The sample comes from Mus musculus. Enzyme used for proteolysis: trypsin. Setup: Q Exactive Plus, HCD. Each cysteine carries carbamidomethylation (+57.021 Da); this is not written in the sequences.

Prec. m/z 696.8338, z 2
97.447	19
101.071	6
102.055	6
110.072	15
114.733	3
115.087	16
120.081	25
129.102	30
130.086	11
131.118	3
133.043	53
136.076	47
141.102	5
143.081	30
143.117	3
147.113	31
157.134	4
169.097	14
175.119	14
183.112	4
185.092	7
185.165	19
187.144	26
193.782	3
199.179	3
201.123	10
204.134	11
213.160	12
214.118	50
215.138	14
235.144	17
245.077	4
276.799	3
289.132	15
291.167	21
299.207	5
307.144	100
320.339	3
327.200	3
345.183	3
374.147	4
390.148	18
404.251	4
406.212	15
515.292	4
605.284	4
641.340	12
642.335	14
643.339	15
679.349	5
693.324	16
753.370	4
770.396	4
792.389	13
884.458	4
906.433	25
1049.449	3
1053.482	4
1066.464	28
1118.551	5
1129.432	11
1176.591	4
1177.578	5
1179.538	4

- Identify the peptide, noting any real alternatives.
  AAALCNVCELSGK, probability 99%

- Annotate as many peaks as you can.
  E immonium	102.055
a2+	115.087
y1-H2O+	129.102
y1-NH3+	130.086
C(cam) immonium	133.043
b2+	143.081
y1+	147.113
y2+	204.134
b3+	214.118
y3+	291.167
a4+	299.207
b4+	327.200
int(CNV)	374.147
y4+	404.251
y6+	693.324
y7+	792.389
y8+	906.433
y9+	1066.464
y10+	1179.538